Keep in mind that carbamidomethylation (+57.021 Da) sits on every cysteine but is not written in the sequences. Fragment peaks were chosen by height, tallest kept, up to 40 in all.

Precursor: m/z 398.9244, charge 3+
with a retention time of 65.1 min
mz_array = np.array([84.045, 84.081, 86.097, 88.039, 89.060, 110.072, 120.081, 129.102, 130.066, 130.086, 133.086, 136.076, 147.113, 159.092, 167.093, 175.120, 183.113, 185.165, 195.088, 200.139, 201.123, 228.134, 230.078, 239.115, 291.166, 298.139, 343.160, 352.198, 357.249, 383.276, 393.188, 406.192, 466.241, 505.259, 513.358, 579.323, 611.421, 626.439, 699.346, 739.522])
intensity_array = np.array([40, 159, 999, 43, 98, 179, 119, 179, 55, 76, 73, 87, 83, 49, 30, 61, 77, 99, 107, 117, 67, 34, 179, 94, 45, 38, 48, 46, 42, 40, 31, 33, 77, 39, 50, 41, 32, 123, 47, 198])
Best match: LDNILLRPLK (high, 99%)
Mods: none; Formula: C55H99N15O14; Error: +1.5 ppm; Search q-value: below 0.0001; Precursor neutral mass: 1193.751 Da
Identified fragments:
- 147.113: y1
- 357.249: y3
- 513.358: y4
- 626.439: y5
- 739.522: y6
- 343.160: b3
- 129.102: y1-H2O
- 130.086: y1-NH3
- 201.123: a2
- 200.139: internal NI-CO
- 228.134: internal NI
- 230.078: internal DN
- 383.276: internal LLR
- 84.081: K-NH3 immonium
- 86.097: L/I immonium
- 88.039: D immonium

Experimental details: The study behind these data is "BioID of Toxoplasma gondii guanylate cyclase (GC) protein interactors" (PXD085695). Species sampled: Toxoplasma gondii RH. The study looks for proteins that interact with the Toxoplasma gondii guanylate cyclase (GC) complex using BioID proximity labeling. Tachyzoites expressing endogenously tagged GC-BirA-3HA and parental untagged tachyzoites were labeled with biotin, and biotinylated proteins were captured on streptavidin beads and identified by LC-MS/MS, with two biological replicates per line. The sample: strain: RH; material: tachyzoites (purified from human foreskin fibroblasts); treatment: biotin 160 µM; time: 18 h; medium: D10 medium on human foreskin fibroblasts; extract: streptavidin pull-down of biotinylated proteins, on-bead trypsin digest. Enzymatic digestion was performed using trypsin. Instrument of acquisition: Q Exactive.